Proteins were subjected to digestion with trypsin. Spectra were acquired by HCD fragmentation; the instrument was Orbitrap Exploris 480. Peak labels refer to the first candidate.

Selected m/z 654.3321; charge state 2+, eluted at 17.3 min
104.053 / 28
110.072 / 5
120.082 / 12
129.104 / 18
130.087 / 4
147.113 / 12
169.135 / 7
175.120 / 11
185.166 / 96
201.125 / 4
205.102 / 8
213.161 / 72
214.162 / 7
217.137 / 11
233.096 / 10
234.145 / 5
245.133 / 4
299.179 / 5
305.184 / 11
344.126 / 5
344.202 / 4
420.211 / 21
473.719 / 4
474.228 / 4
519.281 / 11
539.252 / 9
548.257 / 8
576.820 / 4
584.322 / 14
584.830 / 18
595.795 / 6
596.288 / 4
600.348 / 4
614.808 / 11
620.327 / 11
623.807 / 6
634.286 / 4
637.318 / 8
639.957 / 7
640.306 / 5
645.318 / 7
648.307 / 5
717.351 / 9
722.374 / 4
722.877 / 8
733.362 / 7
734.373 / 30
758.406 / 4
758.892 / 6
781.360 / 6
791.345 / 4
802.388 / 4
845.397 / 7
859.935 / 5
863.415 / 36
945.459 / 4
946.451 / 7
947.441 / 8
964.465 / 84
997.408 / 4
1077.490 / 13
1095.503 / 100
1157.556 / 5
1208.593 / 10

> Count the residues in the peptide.
12 residues long.

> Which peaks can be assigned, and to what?
147.113: y1
234.145: y2
305.184: y3
420.211: y4
519.281: y5
620.327: y6
734.373: y7
863.415: y8
964.465: y9
1095.503: y10
548.257: y10(2+)
1208.593: y11
213.161: b2
344.202: b3
129.104: y1-H2O
130.087: y1-NH3
717.351: y7-NH3
845.397: y8-H2O
946.451: y9-H2O
947.441: y9-NH3
474.228: y9-NH3(2+)
1077.490: y10-H2O
539.252: y10-H2O(2+)
595.795: y11-H2O(2+)
596.288: y11-NH3(2+)
185.166: a2
201.125: int(TV)
205.102: int(MT-CO)
217.137: int(LM-CO)
233.096: int(MT)
245.133: int(LM)
104.053: immonium M
214.162: b2 M+1

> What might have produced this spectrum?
{"VLMTENTVDASK": 0.99}

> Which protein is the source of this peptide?
Desulfoferrodoxin (C3Y92_07990, A0A4P6HKW4, Solidesulfovibrio carbinolicus), residues 35 to 46.